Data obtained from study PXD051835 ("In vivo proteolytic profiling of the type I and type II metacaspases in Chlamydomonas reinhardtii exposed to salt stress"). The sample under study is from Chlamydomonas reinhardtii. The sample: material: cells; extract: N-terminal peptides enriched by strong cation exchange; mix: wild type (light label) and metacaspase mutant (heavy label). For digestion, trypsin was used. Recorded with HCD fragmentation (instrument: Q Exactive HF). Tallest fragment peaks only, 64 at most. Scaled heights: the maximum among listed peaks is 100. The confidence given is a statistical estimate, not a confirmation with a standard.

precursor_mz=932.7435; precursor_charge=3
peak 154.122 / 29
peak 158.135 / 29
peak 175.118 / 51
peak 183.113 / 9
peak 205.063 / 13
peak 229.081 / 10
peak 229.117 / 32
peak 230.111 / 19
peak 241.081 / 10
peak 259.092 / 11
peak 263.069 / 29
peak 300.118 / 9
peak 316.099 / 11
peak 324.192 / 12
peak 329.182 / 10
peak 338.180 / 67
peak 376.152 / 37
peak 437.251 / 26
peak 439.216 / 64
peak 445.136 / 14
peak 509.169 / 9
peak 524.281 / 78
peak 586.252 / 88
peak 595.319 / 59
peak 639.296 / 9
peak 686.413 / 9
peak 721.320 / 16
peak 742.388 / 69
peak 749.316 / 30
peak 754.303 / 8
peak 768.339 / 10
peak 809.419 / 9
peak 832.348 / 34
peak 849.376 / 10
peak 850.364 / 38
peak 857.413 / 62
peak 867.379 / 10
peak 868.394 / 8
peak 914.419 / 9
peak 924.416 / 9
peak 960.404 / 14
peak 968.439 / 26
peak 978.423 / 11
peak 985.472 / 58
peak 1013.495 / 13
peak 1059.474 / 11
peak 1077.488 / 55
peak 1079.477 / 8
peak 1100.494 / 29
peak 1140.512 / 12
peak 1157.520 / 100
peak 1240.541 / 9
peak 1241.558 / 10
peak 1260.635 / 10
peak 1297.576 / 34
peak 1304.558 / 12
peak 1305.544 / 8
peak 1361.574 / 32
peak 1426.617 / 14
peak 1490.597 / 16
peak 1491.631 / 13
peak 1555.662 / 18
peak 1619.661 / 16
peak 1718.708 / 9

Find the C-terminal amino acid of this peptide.
Arginine, R.

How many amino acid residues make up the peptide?
Its length is 24 residues.

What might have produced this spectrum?
QVLDM[Oxidation]YTQVVEEGMGDQDFASVYR
Assignment confidence: fairly high

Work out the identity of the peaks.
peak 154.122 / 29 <?>
peak 158.135 / 29 <?>
peak 175.118 / 51 <y1>
peak 183.113 / 9 <?>
peak 205.063 / 13 <?>
peak 229.081 / 10 <?>
peak 229.117 / 32 <internal-LD>
peak 230.111 / 19 <internal-TQ>
peak 241.081 / 10 <internal-EE-H2O>
peak 259.092 / 11 <internal-EE>
peak 263.069 / 29 <internal-DM[Oxidation]>
peak 300.118 / 9 <?>
peak 316.099 / 11 <?>
peak 324.192 / 12 <b3-NH3>
peak 329.182 / 10 <internal-TQV>
peak 338.180 / 67 <y2>
peak 376.152 / 37 <internal-LDM[Oxidation]>
peak 437.251 / 26 <y3>
peak 439.216 / 64 <b4-NH3>
peak 445.136 / 14 <?>
peak 509.169 / 9 <?>
peak 524.281 / 78 <y4>
peak 586.252 / 88 <b5-NH3>
peak 595.319 / 59 <y5>
peak 639.296 / 9 <?>
peak 686.413 / 9 <?>
peak 721.320 / 16 <?>
peak 742.388 / 69 <y6>
peak 749.316 / 30 <b6-NH3>
peak 754.303 / 8 <?>
peak 768.339 / 10 <?>
peak 809.419 / 9 <?>
peak 832.348 / 34 <?>
peak 849.376 / 10 <b7-H2O>
peak 850.364 / 38 <b7-NH3>
peak 857.413 / 62 <y7>
peak 867.379 / 10 <?>
peak 868.394 / 8 <?>
peak 914.419 / 9 <?>
peak 924.416 / 9 <?>
peak 960.404 / 14 <?>
peak 968.439 / 26 <y8-NH3>
peak 978.423 / 11 <b8-NH3>
peak 985.472 / 58 <y8>
peak 1013.495 / 13 <?>
peak 1059.474 / 11 <?>
peak 1077.488 / 55 <b9-NH3>
peak 1079.477 / 8 <?>
peak 1100.494 / 29 <y9>
peak 1140.512 / 12 <?>
peak 1157.520 / 100 <y10>
peak 1240.541 / 9 <?>
peak 1241.558 / 10 <?>
peak 1260.635 / 10 <?>
peak 1297.576 / 34 <?>
peak 1304.558 / 12 <?>
peak 1305.544 / 8 <?>
peak 1361.574 / 32 <?>
peak 1426.617 / 14 <?>
peak 1490.597 / 16 <?>
peak 1491.631 / 13 <?>
peak 1555.662 / 18 <?>
peak 1619.661 / 16 <?>
peak 1718.708 / 9 <?>

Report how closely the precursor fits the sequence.
Computed m/z 932.7546, giving -11.9 ppm error.